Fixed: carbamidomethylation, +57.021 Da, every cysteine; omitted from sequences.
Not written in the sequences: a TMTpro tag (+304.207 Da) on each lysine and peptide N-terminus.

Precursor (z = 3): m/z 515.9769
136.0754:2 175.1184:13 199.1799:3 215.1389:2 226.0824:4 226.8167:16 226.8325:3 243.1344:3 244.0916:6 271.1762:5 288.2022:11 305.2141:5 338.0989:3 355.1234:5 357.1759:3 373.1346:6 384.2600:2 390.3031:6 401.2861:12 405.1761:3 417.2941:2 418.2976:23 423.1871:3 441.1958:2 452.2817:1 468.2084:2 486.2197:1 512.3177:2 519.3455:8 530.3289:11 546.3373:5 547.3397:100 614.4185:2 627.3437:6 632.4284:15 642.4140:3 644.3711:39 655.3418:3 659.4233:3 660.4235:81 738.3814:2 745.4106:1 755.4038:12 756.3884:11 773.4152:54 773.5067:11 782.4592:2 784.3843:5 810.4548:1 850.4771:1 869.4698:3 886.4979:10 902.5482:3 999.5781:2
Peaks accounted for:
b2	547.3397
b3	660.4235
y6	773.4152
y5	644.3711
b1	418.2976
a3	632.4284
y1	175.1184
y3	401.2861
y6-H2O	755.4038
y2	288.2022
y6-NH3	756.3884
y4	530.3289
b4	773.5067
y7	886.4979
a2	519.3455
a1	390.3031
y5-NH3	627.3437
internal-EN	244.0916
internal-ENE	373.1346
intact tag	305.2141
internal-ENE-H2O	355.1234
y2-NH3	271.1762
internal-EN-H2O	226.0824
b5	902.5482
internal-IEN	357.1759
y7-NH3	869.4698
b3-H2O	642.4140
internal-EL	243.1344
internal-EL-CO	215.1389
y3-NH3	384.2600
y8	999.5781
y4-H2O	512.3177
internal-IENE	486.2197
Call: LELIENEILR
Assignment confidence: 99%
Formula: C63[13C]7H121N15[15N]2O21; Share of listed intensity explained: 88%; Observed mass: 1544.909 Da; Stretches of unproven order: none

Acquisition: Protein digestion was performed with trypsin. MS used: Orbitrap Fusion Lumos.